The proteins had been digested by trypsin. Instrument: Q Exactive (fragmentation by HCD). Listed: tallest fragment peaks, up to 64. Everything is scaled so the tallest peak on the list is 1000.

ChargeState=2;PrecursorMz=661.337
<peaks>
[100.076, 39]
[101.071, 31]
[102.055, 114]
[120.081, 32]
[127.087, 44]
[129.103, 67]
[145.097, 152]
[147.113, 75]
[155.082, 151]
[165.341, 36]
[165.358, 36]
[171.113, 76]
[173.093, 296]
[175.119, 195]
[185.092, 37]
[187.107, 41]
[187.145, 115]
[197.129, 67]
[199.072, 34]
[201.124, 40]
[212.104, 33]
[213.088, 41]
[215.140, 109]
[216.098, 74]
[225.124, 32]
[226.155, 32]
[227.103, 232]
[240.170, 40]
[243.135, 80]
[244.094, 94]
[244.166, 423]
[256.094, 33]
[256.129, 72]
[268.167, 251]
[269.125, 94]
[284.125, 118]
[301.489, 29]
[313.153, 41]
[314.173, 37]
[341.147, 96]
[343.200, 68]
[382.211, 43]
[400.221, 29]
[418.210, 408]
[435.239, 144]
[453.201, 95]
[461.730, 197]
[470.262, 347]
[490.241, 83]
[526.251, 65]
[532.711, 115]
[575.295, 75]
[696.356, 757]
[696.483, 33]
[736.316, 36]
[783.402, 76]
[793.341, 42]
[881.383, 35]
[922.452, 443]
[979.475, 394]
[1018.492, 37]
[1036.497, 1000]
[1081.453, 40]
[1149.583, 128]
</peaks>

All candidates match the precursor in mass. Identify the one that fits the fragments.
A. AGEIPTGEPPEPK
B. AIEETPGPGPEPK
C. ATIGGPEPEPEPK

Best fit: C

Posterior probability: 99%
Fragment assignments: y1 at 147.113 | y2 at 244.166 | y4 at 470.262 | y6 at 696.356 | y8 at 922.452 | y8^2 at 461.730 | y9 at 979.475 | y9^2 at 490.241 | y10 at 1036.497 | y11 at 1149.583 | y11^2 at 575.295 | b2 at 173.093 | b4 at 343.200 | b5 at 400.221 | y1-H2O at 129.103 | y2-H2O at 226.155 | y10-H2O at 1018.492 | b2-H2O at 155.082 | b3-H2O at 268.167 | b5-H2O at 382.211 | a2 at 145.097 | internal IG at 171.113 | internal TI-CO at 187.145 | internal TI-H2O at 197.129 | internal GGP at 212.104 | internal TI at 215.140 | internal PE at 227.103 | internal GPE at 284.125 | internal GGPE at 341.147 | internal PEPE at 453.201 | imm(E) at 102.055